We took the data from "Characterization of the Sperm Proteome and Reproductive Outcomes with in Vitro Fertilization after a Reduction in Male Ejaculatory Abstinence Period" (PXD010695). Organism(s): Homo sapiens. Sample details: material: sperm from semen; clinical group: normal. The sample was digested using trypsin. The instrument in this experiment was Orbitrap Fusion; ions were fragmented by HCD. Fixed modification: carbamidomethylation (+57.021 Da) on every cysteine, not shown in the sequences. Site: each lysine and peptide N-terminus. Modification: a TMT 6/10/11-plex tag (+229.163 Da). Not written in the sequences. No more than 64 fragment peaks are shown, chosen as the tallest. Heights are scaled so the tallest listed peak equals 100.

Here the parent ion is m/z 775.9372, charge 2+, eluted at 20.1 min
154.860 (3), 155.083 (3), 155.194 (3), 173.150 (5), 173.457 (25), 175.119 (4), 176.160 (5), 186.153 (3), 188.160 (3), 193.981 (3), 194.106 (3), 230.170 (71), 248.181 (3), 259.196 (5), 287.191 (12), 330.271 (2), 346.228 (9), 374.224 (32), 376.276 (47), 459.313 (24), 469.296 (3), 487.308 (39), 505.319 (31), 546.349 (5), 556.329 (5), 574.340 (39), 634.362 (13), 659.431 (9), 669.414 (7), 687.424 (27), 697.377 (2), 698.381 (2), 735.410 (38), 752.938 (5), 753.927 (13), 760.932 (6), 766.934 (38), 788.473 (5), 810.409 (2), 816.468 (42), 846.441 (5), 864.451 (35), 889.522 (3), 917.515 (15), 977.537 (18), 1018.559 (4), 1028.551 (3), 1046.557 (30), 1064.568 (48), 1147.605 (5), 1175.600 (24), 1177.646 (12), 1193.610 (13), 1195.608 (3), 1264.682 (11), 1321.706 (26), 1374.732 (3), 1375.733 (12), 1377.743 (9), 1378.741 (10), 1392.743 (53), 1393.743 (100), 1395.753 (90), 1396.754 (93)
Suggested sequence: GSISIQ(+0.98)TEEK (confidence 99%)
Mods: deamidation on Q6; Chemical formula: C61[13C]8H117N13[15N]2O24; Calculated monoisotopic mass: 1549.8605 Da; Intensity explained: 58%; Cleavages seen: 9 of 9; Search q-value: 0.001; Protein's organism: Homo sapiens; Precursor neutral mass: 1549.860 Da
Peak annotations: intact tag = 230.170, a(1) = 259.196, b(1) = 287.191, a(2) = 346.228, b(2) = 374.224, y(1) = 376.276, a(3) = 459.313, b(3)-H2O = 469.296, b(3) = 487.308, y(2) = 505.319, a(4) = 546.349, b(4)-H2O = 556.329, b(4) = 574.340, y(3) = 634.362, a(5) = 659.431, b(5)-H2O = 669.414, b(5) = 687.424, y(4) = 735.410, precursor-H2O++ = 766.934, a(6) = 788.473, b(6) = 816.468, y(5)-H2O = 846.441, y(5) = 864.451, a(7) = 889.522, b(7) = 917.515, y(6) = 977.537, a(8) = 1018.559, b(8)-H2O = 1028.551, b(8) = 1046.557, y(7) = 1064.568, a(9) = 1147.605, b(9) = 1175.600, y(8) = 1177.646, y(9) = 1264.682